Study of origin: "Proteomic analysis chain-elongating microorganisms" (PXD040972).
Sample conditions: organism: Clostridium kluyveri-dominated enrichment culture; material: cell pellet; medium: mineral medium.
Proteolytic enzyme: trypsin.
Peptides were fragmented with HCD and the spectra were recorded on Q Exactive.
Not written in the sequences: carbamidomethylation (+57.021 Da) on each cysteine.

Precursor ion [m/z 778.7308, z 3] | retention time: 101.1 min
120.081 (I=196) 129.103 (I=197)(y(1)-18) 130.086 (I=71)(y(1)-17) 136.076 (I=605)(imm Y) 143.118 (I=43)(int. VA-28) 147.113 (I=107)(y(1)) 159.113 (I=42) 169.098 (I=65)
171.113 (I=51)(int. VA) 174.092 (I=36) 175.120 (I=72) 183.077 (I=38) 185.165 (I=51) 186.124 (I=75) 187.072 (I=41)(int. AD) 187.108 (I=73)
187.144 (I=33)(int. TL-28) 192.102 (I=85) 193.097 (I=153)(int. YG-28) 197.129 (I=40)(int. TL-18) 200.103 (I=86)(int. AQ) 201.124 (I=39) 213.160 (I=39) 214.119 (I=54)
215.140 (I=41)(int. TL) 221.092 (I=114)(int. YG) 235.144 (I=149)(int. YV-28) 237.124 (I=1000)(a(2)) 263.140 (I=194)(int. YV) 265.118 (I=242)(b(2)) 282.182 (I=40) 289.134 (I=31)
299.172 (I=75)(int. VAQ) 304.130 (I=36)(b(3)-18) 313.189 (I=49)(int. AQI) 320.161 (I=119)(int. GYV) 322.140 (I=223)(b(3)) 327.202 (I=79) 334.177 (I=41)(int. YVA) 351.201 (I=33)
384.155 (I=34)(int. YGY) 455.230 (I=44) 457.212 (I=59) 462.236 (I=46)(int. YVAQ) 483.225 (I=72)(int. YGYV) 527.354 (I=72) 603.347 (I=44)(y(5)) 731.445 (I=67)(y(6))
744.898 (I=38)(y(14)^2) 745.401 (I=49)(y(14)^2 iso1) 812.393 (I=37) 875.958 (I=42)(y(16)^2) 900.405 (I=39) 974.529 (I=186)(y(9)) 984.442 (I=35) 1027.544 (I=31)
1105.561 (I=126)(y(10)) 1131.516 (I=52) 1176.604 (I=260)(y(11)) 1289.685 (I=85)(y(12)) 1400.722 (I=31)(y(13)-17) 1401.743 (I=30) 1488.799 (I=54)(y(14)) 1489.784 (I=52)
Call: TYGYVYVAQIAMGADKNQTLK
P(correct): 99%
Not ruled out: nothing close
PTMs: none | Formula: C105H164N26O32S | Cleavages seen: 11 of 20 | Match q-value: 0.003 | Measured neutral mass: 2333.171 Da | Order not shown by the fragments: T1-Y2, Y4-V5, Y6-V7, A8-Q9, G13-D15, N17-L20